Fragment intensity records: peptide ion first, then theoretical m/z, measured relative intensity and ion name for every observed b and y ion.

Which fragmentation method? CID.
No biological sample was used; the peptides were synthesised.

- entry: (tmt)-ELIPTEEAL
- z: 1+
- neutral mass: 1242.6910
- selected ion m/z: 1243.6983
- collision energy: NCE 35
mz & Int. & annotation \\
359.2128 & 70 & b1 \\
472.2969 & 400 & b2 \\
585.3809 & 999 & b3 \\
659.3246 & 140 & y6 \\
682.4337 & 20 & b4 \\
772.4087 & 40 & y7 \\
783.4814 & 60 & b5 \\
885.4928 & 20 & y8 \\
912.5240 & 260 & b6 \\
1041.5665 & 430 & b7 \\
1112.6036 & 519 & b8 \\
$$$$

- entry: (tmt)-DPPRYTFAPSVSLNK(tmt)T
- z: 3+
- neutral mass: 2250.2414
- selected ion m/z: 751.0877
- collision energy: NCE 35
mz & Int. & annotation \\
345.1971 & 230 & b1 \\
477.3234 & 20 & y2 \\
589.3138 & 40 & b8++ \\
591.3663 & 50 & y3 \\
637.8402 & 10 & b9++ \\
681.3562 & 50 & b10++ \\
704.4504 & 40 & y4 \\
730.8904 & 140 & b11++ \\
774.4064 & 30 & b12++ \\
791.4824 & 70 & y5 \\
830.9484 & 20 & b13++ \\
856.9803 & 30 & y13++ \\
887.9699 & 10 & b14++ \\
890.5508 & 20 & y6 \\
905.5067 & 10 & y14++ \\
954.0330 & 999 & y15++ \\
977.5829 & 10 & y7 \\
1074.6356 & 60 & y8 \\
1177.6204 & 10 & b8 \\
$$$$

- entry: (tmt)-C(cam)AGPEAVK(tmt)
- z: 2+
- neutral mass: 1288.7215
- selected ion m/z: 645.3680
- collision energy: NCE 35
mz & Int. & annotation \\
338.2156 & 20 & y4++ \\
376.2757 & 999 & y1 \\
386.7419 & 10 & y5++ \\
390.2009 & 629 & b1 \\
415.2527 & 30 & y6++ \\
461.2380 & 470 & b2 \\
475.3441 & 549 & y2 \\
518.2595 & 589 & b3 \\
546.3813 & 609 & y3 \\
615.3122 & 639 & b4 \\
675.4238 & 40 & y4 \\
744.3548 & 599 & b5 \\
772.4766 & 569 & y5 \\
815.3919 & 420 & b6 \\
829.4981 & 579 & y6 \\
900.5352 & 529 & y7 \\
914.4603 & 460 & b7 \\
$$$$

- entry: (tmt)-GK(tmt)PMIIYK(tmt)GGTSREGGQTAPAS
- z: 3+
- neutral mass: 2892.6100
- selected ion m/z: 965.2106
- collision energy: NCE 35
mz & Int. & annotation \\
436.7751 & 50 & b4++ \\
493.3171 & 75 & b5++ \\
549.8591 & 75 & b6++ \\
631.3046 & 25 & y7 \\
644.4496 & 225 & b2 \\
810.0197 & 400 & b8++ \\
817.3687 & 525 & y9 \\
838.5305 & 275 & b9++ \\
867.0412 & 75 & b10++ \\
872.5428 & 75 & b4 \\
898.4604 & 100 & y16++ \\
917.5650 & 100 & b11++ \\
985.6269 & 100 & b5 \\
1011.5445 & 25 & y18++ \\
1039.1316 & 100 & b13++ \\
1060.5018 & 75 & y11 \\
1098.7109 & 100 & b6 \\
1103.6528 & 200 & b14++ \\
1125.5912 & 300 & y20++ \\
1132.1636 & 25 & b15++ \\
1160.6743 & 100 & b16++ \\
1161.5494 & 50 & y12 \\
1218.5709 & 125 & y13 \\
1224.7036 & 225 & b17++ \\
1261.7743 & 150 & b7 \\
1275.2275 & 50 & b18++ \\
1275.5924 & 500 & y14 \\
1304.2201 & 50 & y21++ \\
1310.7461 & 999 & b19++ \\
1632.8502 & 25 & y15 \\
$$$$

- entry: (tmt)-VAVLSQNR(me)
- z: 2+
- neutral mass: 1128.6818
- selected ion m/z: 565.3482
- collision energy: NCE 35
mz & Int. & annotation \\
189.1346 & 420 & y1 \\
303.1775 & 110 & y2 \\
316.1797 & 40 & y5++ \\
329.2386 & 320 & b1 \\
365.7140 & 30 & y6++ \\
400.2757 & 310 & b2 \\
401.2325 & 230 & y7++ \\
431.2361 & 110 & y3 \\
499.3441 & 519 & b3 \\
518.2681 & 190 & y4 \\
612.4282 & 310 & b4 \\
631.3522 & 210 & y5 \\
699.4603 & 160 & b5 \\
730.4206 & 330 & y6 \\
801.4577 & 579 & y7 \\
827.5188 & 280 & b6 \\
941.5618 & 999 & b7 \\
$$$$

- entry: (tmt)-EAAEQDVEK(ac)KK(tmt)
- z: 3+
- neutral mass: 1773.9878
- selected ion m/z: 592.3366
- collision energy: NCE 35
mz & Int. & annotation \\
188.6415 & 20 & y1++ \\
252.6890 & 30 & y2++ \\
337.7418 & 500 & y3++ \\
359.2128 & 100 & b1 \\
376.2757 & 999 & y1 \\
402.2631 & 140 & y4++ \\
430.2499 & 90 & b2 \\
451.7972 & 969 & y5++ \\
501.2870 & 220 & b3 \\
504.3707 & 470 & y2 \\
509.3107 & 120 & y6++ \\
573.3400 & 430 & y7++ \\
630.3297 & 220 & b4 \\
636.3195 & 40 & b9++ \\
637.8613 & 30 & y8++ \\
673.3799 & 110 & y9++ \\
674.4763 & 300 & y3 \\
700.3669 & 120 & b10++ \\
708.8984 & 190 & y10++ \\
758.3882 & 90 & b5 \\
803.5188 & 220 & y4 \\
873.4152 & 679 & b6 \\
902.5872 & 20 & y5 \\
972.4836 & 100 & b7 \\
1017.6142 & 30 & y6 \\
1101.5261 & 140 & b8 \\
1271.6317 & 50 & b9 \\
$$$$

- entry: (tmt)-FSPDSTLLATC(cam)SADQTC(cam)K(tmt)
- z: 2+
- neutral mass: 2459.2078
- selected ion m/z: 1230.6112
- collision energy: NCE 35
mz & Int. & annotation \\
376.2757 & 80 & y1 \\
377.2386 & 60 & b1 \\
464.2707 & 90 & b2 \\
536.3064 & 150 & y2 \\
637.3541 & 150 & y3 \\
676.3503 & 999 & b4 \\
685.8157 & 100 & y10++ \\
742.3577 & 70 & y11++ \\
763.3824 & 80 & b5 \\
765.4127 & 619 & y4 \\
864.4301 & 180 & b6 \\
880.4396 & 210 & y5 \\
950.4531 & 140 & y15++ \\
951.4767 & 80 & y6 \\
977.5141 & 599 & b7 \\
1038.5087 & 430 & y7 \\
1090.5981 & 899 & b8 \\
1161.6353 & 340 & b9 \\
1198.5394 & 480 & y8 \\
1262.6830 & 180 & b10 \\
1299.5870 & 669 & y9 \\
1370.6241 & 889 & y10 \\
1422.7136 & 30 & b11 \\
1483.7083 & 519 & y11 \\
1509.7456 & 160 & b12 \\
1580.7827 & 70 & b13 \\
1596.7922 & 260 & y12 \\
1695.8097 & 679 & b14 \\
1697.8400 & 130 & y13 \\
1784.8719 & 859 & y14 \\
1823.8683 & 210 & b15 \\
1924.9160 & 30 & b16 \\
1996.9517 & 80 & y16 \\
$$$$

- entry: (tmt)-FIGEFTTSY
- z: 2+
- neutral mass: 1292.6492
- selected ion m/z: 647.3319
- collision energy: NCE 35
mz & Int. & annotation \\
269.1132 & 500 & y2 \\
370.1609 & 214 & y3 \\
377.2386 & 71 & b1 \\
471.2086 & 214 & y4 \\
490.3227 & 143 & b2 \\
618.2770 & 285 & y5 \\
676.3867 & 285 & b4 \\
804.3410 & 143 & y7 \\
823.4551 & 357 & b5 \\
924.5028 & 500 & b6 \\
1025.5505 & 999 & b7 \\
1112.5825 & 214 & b8 \\
$$$$

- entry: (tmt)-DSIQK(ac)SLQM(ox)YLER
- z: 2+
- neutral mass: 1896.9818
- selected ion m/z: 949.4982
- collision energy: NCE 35
mz & Int. & annotation \\
304.1616 & 70 & y2 \\
345.1971 & 599 & b1 \\
417.2456 & 140 & y3 \\
432.2292 & 440 & b2 \\
465.7583 & 20 & b6++ \\
528.2631 & 20 & y8++ \\
545.3132 & 529 & b3 \\
580.3090 & 310 & y4 \\
586.3297 & 20 & b8++ \\
659.8474 & 230 & b9++ \\
673.3718 & 729 & b4 \\
727.3444 & 180 & y5 \\
741.3790 & 20 & b10++ \\
777.4033 & 10 & y12++ \\
797.9210 & 30 & b11++ \\
843.4774 & 999 & b5 \\
855.4029 & 190 & y6 \\
862.4423 & 20 & b12++ \\
930.5094 & 430 & b6 \\
968.4870 & 120 & y7 \\
1043.5934 & 430 & b7 \\
1055.5190 & 559 & y8 \\
1171.6520 & 699 & b8 \\
1225.6245 & 360 & y9 \\
1318.6874 & 150 & b9 \\
1353.6831 & 360 & y10 \\
1466.7672 & 110 & y11 \\
1481.7507 & 110 & b10 \\
1553.7992 & 470 & y12 \\
1594.8348 & 100 & b11 \\
1723.8774 & 330 & b12 \\
$$$$